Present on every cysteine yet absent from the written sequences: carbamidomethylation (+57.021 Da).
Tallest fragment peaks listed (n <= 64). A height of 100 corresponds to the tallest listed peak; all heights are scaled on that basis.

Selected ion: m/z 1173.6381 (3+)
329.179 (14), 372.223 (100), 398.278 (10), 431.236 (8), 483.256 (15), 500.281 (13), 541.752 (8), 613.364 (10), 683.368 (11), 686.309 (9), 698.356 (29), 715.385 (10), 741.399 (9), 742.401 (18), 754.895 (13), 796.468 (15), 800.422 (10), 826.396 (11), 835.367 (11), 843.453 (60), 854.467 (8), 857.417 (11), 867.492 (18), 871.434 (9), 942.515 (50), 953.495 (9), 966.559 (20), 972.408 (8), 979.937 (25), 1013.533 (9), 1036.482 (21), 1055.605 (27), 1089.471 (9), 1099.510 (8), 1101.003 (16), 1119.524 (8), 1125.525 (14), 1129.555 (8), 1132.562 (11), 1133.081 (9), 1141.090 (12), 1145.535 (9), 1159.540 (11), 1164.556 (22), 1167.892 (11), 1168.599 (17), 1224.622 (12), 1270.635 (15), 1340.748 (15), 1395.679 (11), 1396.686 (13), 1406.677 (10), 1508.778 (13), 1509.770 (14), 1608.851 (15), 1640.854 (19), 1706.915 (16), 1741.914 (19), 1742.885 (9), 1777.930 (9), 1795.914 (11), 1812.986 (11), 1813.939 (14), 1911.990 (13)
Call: KAEPGTVIAVEENGIVVATGNETALLVTELQPAGK
Est. probability: 99%
Monoisotopic mass: 3517.8879 Da
Backbone bonds with an ion: 20 of 34
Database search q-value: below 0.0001
Source protein: Methionyl-tRNA formyltransferase (fmt, A0ABM5LW81)
Residues: 256-290
Organism: Bacillus atrophaeus
Observed mass: 3517.892 Da
Ions assigned:
m/z 329.179: b3
m/z 372.223: y4
m/z 483.256: b5
m/z 500.281: y5
m/z 613.364: y6
m/z 683.368: b7
m/z 698.356: b14++
m/z 742.401: y7
m/z 754.895: b15++
m/z 796.468: b8
m/z 843.453: y8
m/z 867.492: b9
m/z 942.515: y9
m/z 966.559: b10
m/z 1055.605: y10
m/z 1224.622: b12
m/z 1340.748: y13
m/z 1395.679: b14
m/z 1396.686: b14 isotope
m/z 1508.778: b15
m/z 1509.770: b15 isotope
m/z 1640.854: y16
m/z 1706.915: b17
m/z 1741.914: y17
m/z 1777.930: b18
m/z 1795.914: y18-NH3
m/z 1812.986: y18

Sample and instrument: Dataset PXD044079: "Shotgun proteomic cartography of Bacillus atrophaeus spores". Taxon: Bacillus atrophaeus ATCC 9372. Recorded for this sample: strain: ATCC 9372; material: spores; extract: SDS-PAGE single band, trypsin digest. The digesting enzyme was trypsin. Measured on Q Exactive HF.